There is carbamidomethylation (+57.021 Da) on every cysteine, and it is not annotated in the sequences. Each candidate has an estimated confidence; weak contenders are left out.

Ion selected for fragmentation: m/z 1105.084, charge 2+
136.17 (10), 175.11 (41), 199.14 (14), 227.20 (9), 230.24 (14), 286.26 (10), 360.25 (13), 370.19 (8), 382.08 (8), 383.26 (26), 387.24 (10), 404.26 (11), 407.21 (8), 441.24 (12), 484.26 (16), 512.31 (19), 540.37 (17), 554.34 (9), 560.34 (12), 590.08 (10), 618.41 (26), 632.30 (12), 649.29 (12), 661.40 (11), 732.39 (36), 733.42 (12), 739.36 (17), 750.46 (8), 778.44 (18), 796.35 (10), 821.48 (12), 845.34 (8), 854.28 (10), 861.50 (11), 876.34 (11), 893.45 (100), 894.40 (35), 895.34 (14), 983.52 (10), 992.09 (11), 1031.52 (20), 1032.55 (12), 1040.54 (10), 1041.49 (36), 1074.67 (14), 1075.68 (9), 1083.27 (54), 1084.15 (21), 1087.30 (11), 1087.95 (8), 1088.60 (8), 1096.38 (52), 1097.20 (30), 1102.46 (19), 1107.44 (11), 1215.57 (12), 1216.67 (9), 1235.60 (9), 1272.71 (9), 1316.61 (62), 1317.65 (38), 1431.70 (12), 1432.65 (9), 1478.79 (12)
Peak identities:
| m/z | ion |
|---|---|
| 175.11 | y1 |
| 404.26 | y3 |
| 560.34 | y5 |
| 661.40 | y6 |
| 732.39 | y7 |
| 861.50 | y8 |
| 1031.52 | y10 |
| 1102.46 | y11 |
| 1215.57 | y12 |
| 1316.61 | y13 |
| 1431.70 | y14 |
| 992.09 | y18^2 |
| 227.20 | b2 |
| 383.26 | b3 |
| 512.31 | b4 |
| 649.29 | b5 |
| 778.44 | b6 |
| 893.45 | b7 |
| 1107.44 | b9 |
| 1235.60 | b11 |
| 618.41 | b11^2 |
| 739.36 | b13^2 |
| 387.24 | y3-NH3 |
| 632.30 | b5-NH3 |
| 876.34 | b7-NH3 |
| 199.14 | a2 |
| 484.26 | a4 |
| 750.46 | a6 |
| 1096.38 | precursor-H2O^2 |
| 733.42 | y7 isotope |
| 894.40 | b7 isotope |
| 1032.55 | y10 isotope |
| 1216.67 | y12 isotope |
| 1317.65 | y13 isotope |
| 1432.65 | y14 isotope |
Call: IIREHEDTLAGIEATGVTQR (0.99)
Matched intensity: 65%; Bond coverage: 16 of 19; From protein: Protein YciN (yciN, P0AB63); Protein positions: 20-39; Neutral mass: 2208.153 Da; Order not shown by the fragments: G16-V17, T18-Q19

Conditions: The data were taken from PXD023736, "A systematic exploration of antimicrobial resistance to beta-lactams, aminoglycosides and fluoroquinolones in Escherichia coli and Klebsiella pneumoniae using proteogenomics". Organism of origin: Escherichia coli. Recorded for this sample: material: cell pellet; medium: Mueller-Hinton II broth; time: overnight culture. The peptides come from proteins digested with trypsin. The peptide ions were fragmented by HCD; the mass spectrometer was Orbitrap Fusion Lumos. MS2 resolution: low (0.5 m/z tolerance).